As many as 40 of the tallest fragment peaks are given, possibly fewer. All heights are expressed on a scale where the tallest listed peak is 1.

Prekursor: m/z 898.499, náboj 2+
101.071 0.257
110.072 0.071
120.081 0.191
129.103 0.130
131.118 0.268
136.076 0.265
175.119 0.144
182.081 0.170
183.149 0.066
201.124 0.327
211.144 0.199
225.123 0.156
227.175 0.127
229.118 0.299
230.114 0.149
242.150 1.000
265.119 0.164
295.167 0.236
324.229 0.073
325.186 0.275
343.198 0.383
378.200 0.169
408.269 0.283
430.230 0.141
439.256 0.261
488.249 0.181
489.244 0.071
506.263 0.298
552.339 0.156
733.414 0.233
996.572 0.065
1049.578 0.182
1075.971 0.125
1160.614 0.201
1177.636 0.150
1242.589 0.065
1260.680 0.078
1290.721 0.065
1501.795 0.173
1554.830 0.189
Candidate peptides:
- IQTYLQSTKPIIDLY - confident, 99%
Calculated mass: 1794.9768 Da
Matched intensity: 80%
Bond coverage: 9 of 14
Taxon: Homo sapiens
Ions assigned: 182.081 -> y1, 295.167 -> y2, 733.414 -> y6, 1049.578 -> y9, 1177.636 -> y10, 1290.721 -> y11, 1554.830 -> y13, 242.150 -> b2, 343.198 -> b3, 506.263 -> b4, 1160.614 -> b10, 225.123 -> b2-NH3, 325.186 -> b3-H2O, 488.249 -> b4-H2O, 489.244 -> b4-NH3, 183.149 -> int. PI-CO, 201.124 -> int. ID-CO, 211.144 -> int. PI, 227.175 -> int. II, 229.118 -> int. ID, 230.114 -> int. QT, 265.119 -> int. TY, 324.229 -> int. PII, 378.200 -> int. TYL, 430.230 -> int. LQST, 439.256 -> int. PIID, 552.339 -> int. PIIDL, 101.071 -> imm Q, 136.076 -> imm Y

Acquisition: Sample source (organism): Homo sapiens. Fragmented by HCD.